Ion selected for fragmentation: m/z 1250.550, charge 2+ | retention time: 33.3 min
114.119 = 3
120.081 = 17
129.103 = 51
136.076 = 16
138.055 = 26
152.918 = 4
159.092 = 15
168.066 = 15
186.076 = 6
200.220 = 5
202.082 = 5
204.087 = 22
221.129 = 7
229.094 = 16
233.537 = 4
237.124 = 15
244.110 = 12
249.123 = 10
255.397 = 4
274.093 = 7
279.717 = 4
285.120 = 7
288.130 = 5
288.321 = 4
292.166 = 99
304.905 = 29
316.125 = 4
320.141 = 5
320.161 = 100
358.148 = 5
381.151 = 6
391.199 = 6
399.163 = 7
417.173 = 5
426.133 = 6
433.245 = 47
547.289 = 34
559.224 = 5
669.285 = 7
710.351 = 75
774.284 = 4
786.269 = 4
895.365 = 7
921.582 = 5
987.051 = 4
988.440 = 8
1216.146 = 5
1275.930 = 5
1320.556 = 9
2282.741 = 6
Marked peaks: y2 +FA = 237.124; b2 +(+57.02)-VY = 320.161; b3 +I = 433.245; b4 +N = 547.289; b5 +Y = 710.351; b7 +YD = 988.440; b10 +M(+15.99)NA = 1320.556; a1 = 129.103; a2 = 292.166; internal NS = 202.082; internal TF-CO = 221.129; internal NN = 229.094; internal GW = 244.110; internal TF = 249.123; internal NNS = 316.125; internal YIN = 391.199; internal NNST = 417.173; internal YDM(+15.99) = 426.133; Imm-F = 120.081; Imm-Y = 136.076; Imm-W = 159.092
Potential peptides:
* (+57.02)-VYINYYDM(+15.99)NAANVGWNNSTFA - 40%
Precursor neutral mass: 2499.085 Da

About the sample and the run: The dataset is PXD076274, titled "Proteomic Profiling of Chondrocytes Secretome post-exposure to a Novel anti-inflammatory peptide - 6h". The sample under study is from Homo sapiens. Experimental condition: strain: SW1353. Digestion enzyme: trypsin. Acquisition was done on Q Exactive HF.